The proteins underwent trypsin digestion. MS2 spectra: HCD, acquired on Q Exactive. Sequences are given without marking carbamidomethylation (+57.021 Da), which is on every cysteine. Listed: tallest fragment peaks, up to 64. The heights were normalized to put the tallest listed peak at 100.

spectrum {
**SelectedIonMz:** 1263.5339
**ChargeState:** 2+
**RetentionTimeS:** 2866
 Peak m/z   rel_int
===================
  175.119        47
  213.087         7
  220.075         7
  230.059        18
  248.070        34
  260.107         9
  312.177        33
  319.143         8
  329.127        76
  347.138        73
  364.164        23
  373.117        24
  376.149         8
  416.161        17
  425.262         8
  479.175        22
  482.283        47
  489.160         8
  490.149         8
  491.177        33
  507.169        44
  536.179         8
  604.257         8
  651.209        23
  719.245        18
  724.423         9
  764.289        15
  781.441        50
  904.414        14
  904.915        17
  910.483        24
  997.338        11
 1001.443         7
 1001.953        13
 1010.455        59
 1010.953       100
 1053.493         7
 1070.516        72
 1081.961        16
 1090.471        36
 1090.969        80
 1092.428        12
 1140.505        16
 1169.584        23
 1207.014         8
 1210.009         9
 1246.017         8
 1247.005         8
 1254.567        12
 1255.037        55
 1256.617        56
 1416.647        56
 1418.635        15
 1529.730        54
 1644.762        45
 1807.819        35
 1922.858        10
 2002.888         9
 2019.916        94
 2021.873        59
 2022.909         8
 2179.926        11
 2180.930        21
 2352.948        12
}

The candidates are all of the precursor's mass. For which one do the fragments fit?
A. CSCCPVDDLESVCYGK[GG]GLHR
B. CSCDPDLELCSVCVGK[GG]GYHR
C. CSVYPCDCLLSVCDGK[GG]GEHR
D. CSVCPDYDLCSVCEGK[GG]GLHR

D fits best. Tally of matched b and y ions: 7 for A, 3 for B, 7 for C and 25 for D.

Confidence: 0.99
Identified fragments: 175.119: y1 | 213.087: PD internal | 220.075: a2 | 230.059: b2-H2O | 248.070: b2 | 260.107: VC internal | 312.177: y2 | 319.143: a3 | 329.127: b3-H2O | 347.138: b3 | 373.117: CPD internal | 376.149: PDY internal | 425.262: y3 | 479.175: a4 | 482.283: y4 | 489.160: b4-H2O | 491.177: PDYD internal | 507.169: b4 | 536.179: CPDY internal | 604.257: PDYDL internal | 719.245: b6 | 724.423: y5 | 764.289: PDYDLC internal | 781.441: y6 | 904.414: y14^2 | 904.915: y14^2 isotope | 910.483: y7 | 997.338: b8 | 1001.443: y16-H2O^2 | 1001.953: y16-H2O^2 isotope | 1010.455: y16^2 | 1010.953: y16^2 isotope | 1053.493: y8-NH3 | 1070.516: y8 | 1081.961: y17-NH3^2 | 1090.471: y17^2 | 1090.969: y17^2 isotope | 1169.584: y9 | 1256.617: y10 | 1416.647: y11 | 1529.730: y12 | 1644.762: y13 | 1807.819: y14 | 1922.858: y15 | 2002.888: y16-NH3 | 2019.916: y16 | 2179.926: y17 | 2180.930: y17 isotope